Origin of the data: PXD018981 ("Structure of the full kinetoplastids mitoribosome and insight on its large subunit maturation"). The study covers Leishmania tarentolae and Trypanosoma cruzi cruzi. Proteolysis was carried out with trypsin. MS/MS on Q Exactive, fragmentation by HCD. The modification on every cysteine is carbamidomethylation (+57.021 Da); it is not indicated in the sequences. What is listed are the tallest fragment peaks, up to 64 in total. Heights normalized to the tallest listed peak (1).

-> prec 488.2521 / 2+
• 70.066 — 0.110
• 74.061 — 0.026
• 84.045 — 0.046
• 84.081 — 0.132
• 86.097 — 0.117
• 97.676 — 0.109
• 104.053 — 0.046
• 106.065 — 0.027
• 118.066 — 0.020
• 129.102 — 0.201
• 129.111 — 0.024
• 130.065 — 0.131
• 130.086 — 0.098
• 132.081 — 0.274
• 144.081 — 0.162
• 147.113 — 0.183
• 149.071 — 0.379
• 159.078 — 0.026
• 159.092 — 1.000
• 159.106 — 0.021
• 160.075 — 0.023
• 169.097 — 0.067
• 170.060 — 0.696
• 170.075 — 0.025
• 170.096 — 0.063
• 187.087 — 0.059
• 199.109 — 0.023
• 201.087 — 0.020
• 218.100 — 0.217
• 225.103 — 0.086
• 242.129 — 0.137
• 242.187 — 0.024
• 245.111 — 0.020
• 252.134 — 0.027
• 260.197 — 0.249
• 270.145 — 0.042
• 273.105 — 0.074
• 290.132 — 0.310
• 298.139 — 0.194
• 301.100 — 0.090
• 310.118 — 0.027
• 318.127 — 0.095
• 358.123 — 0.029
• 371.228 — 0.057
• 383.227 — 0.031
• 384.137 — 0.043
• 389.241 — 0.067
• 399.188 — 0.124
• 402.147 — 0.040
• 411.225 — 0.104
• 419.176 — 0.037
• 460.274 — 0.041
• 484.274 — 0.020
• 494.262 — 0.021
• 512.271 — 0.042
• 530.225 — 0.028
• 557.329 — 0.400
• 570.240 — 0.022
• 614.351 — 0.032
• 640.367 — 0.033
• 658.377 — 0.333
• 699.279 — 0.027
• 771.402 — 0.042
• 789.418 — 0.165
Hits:
- WMTPAELK, 0.99
Modifications: none
Error: +0.1 ppm
Share of listed intensity explained: 59%
Backbone bonds with an ion: 7 of 7
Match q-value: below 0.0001
Protein: Uncharacterized protein (LtaPh_1708400, A0A640KF08)
Location: 569-576
Species: Leishmania tarentolae
Measured neutral mass: 974.490 Da
Interpreted peaks:
• 70.066 — 0.110 [P immonium]
• 74.061 — 0.026 [T immonium]
• 84.045 — 0.046 [E-H2O immonium]
• 84.081 — 0.132 [K-NH3 immonium]
• 86.097 — 0.117 [L/I immonium]
• 97.676 — 0.109 [n/a]
• 104.053 — 0.046 [M immonium]
• 106.065 — 0.027 [n/a]
• 118.066 — 0.020 [n/a]
• 129.102 — 0.201 [y1-H2O]
• 129.111 — 0.024 [n/a]
• 130.065 — 0.131 [n/a]
• 130.086 — 0.098 [y1-NH3]
• 132.081 — 0.274 [n/a]
• 144.081 — 0.162 [n/a]
• 147.113 — 0.183 [y1]
• 149.071 — 0.379 [n/a]
• 159.078 — 0.026 [n/a]
• 159.092 — 1.000 [W immonium]
• 159.106 — 0.021 [n/a]
• 160.075 — 0.023 [n/a]
• 169.097 — 0.067 [int(PA)]
• 170.060 — 0.696 [n/a]
• 170.075 — 0.025 [n/a]
• 170.096 — 0.063 [n/a]
• 187.087 — 0.059 [n/a]
• 199.109 — 0.023 [int(TP)]
• 201.087 — 0.020 [int(AE)]
• 218.100 — 0.217 [n/a]
• 225.103 — 0.086 [n/a]
• 242.129 — 0.137 [n/a]
• 242.187 — 0.024 [y2-H2O]
• 245.111 — 0.020 [n/a]
• 252.134 — 0.027 [int(TPA-H2O)]
• 260.197 — 0.249 [y2]
• 270.145 — 0.042 [int(TPA)]
• 273.105 — 0.074 [n/a]
• 290.132 — 0.310 [a2]
• 298.139 — 0.194 [int(PAE)]
• 301.100 — 0.090 [n/a]
• 310.118 — 0.027 [n/a]
• 318.127 — 0.095 [b2]
• 358.123 — 0.029 [n/a]
• 371.228 — 0.057 [y3-H2O]
• 383.227 — 0.031 [n/a]
• 384.137 — 0.043 [n/a]
• 389.241 — 0.067 [y3]
• 399.188 — 0.124 [int(TPAE)]
• 402.147 — 0.040 [n/a]
• 411.225 — 0.104 [int(PAEL)]
• 419.176 — 0.037 [b3]
• 460.274 — 0.041 [y4]
• 484.274 — 0.020 [n/a]
• 494.262 — 0.021 [n/a]
• 512.271 — 0.042 [n/a]
• 530.225 — 0.028 [n/a]
• 557.329 — 0.400 [y5]
• 570.240 — 0.022 [n/a]
• 614.351 — 0.032 [n/a]
• 640.367 — 0.033 [y6-H2O]
• 658.377 — 0.333 [y6]
• 699.279 — 0.027 [n/a]
• 771.402 — 0.042 [y7-H2O]
• 789.418 — 0.165 [y7]